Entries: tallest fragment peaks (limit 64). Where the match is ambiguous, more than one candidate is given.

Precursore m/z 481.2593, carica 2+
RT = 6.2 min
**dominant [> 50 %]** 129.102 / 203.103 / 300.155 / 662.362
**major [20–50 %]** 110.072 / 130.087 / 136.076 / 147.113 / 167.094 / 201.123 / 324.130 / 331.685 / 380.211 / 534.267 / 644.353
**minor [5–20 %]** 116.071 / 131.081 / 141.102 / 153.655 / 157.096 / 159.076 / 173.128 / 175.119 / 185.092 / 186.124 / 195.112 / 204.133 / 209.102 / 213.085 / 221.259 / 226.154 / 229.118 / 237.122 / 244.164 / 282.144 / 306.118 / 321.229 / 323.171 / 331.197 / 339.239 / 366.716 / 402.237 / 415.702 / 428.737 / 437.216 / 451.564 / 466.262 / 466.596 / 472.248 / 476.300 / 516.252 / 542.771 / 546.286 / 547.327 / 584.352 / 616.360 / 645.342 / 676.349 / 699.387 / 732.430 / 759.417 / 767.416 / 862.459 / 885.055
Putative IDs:
1. KPIHADPPS, high, 99%
PTMs: none | Calculated monoisotopic mass: 960.5029 Da | Precursor mass error: +1.2 ppm | Bonds covered: 7 of 8 | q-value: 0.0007 | Source protein: ATP synthase subunit beta, mitochondrial (ATP2, P00830) | Residues: 148-156
Annotated peaks: 110.07 [imm. H], 185.09 [y2-H2O], 195.11 [int PP], 203.10 [y2], 209.10 [int HA], 213.09 [int DP], 226.15 [b2], 282.14 [y3-H2O], 300.16 [y3], 321.23 [b3-H2O], 323.17 [b6-NH3++], 324.13 [int HAD], 331.69 [b6++], 339.24 [b3], 380.21 [b7++], 428.74 [b8++], 437.22 [int IHAD], 472.25 [p-H2O++], 476.30 [b4], 534.27 [int PIHAD], 547.33 [b5], 644.35 [b6-H2O], 645.34 [b6-NH3], 662.36 [b6], 759.42 [b7]

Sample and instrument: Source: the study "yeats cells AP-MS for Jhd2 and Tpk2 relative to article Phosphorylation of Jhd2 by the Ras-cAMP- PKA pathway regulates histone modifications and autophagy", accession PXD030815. Source organism: Saccharomyces cerevisiae. Conditions of this sample: material: affinity-purified protein complexes from cell lysate; medium: YPD rich medium; time: grown to OD600 1.0; extract: anti-FLAG or IgG bead affinity purification, on-bead trypsin digest. Digest: trypsin. Measured on Q Exactive HF (HCD).